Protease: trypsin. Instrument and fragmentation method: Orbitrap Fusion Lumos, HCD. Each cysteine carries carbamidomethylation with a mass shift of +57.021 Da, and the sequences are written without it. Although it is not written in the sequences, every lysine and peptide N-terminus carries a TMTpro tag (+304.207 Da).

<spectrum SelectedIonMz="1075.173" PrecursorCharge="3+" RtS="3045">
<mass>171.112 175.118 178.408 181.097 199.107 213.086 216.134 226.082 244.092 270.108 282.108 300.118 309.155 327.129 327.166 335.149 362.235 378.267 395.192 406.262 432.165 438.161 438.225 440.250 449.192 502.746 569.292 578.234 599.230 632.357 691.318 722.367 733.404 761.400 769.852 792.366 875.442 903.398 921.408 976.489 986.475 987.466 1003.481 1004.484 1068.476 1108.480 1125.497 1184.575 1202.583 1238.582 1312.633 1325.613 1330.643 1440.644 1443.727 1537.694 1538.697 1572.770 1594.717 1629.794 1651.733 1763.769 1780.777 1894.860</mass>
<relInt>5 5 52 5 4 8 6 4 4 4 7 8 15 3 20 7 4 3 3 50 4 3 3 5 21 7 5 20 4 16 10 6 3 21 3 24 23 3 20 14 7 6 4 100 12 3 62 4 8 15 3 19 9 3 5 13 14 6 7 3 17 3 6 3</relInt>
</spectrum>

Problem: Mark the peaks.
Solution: 175.118 [y1+ +R]; 335.149 [y2+ +C]; 449.192 [y3+ +N]; 578.234 [y4+ +E]; 691.318 [y5+ +L]; 792.366 [y6+ +T]; 921.408 [y7+ +E]; 1068.476 [y8+ +F]; 1125.497 [y9+ +G]; 1238.582 [y10+ +L]; 1325.613 [y11+ +S]; 1440.644 [y12+ +D]; 1537.694 [y13+ +P]; 1594.717 [y14+ +G]; 1651.733 [y15+ +G]; 1780.777 [y16+ +E]; 406.262 [b1+ +T]; 632.357 [b3+ +PE]; 761.400 [b4+ +E]; 875.442 [b5+ +N]; 1004.484 [b6+ +E]; 1202.583 [b8+ +PT]; 1330.643 [b9+ +Q]; 1443.727 [b10+ +L]; 1572.770 [b11+ +E]; 1629.794 [b12+ +G]; 432.165 [y3-NH3+]; 903.398 [y7-H2O+]; 1108.480 [y9-NH3+]; 986.475 [b6-H2O+]; 987.466 [b6-NH3+]; 1184.575 [b8-H2O+]; 1312.633 [b9-H2O+]; 378.267 [a1+]; 733.404 [a4+]; 976.489 [a6+]; 171.112 [internal-LG]; 181.097 [internal-PT-H2O]; 199.107 [internal-PT]; 213.086 [internal-PD]; 226.082 [internal-EN-H2O]; 244.092 [internal-EN]; 270.108 [internal-GPD]; 282.108 [internal-PDS-H2O]; 300.118 [internal-PDS]; 309.155 [internal-PTQ-H2O]; 327.129 [internal-GGPD]; 327.166 [internal-PTQ]; 440.250 [internal-PTQL]; 569.292 [internal-PTQLE]; 599.230 [internal-PEENE]; 1538.697 [y13+ iso1]

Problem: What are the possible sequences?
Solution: TPEENEPTQLEGGPDSLGFETLENCR
Confidence: 99%

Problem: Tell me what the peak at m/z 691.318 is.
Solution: m/z 691.318 is assigned as y5+, that is, the last 5 residues (LENCR), charge 1+.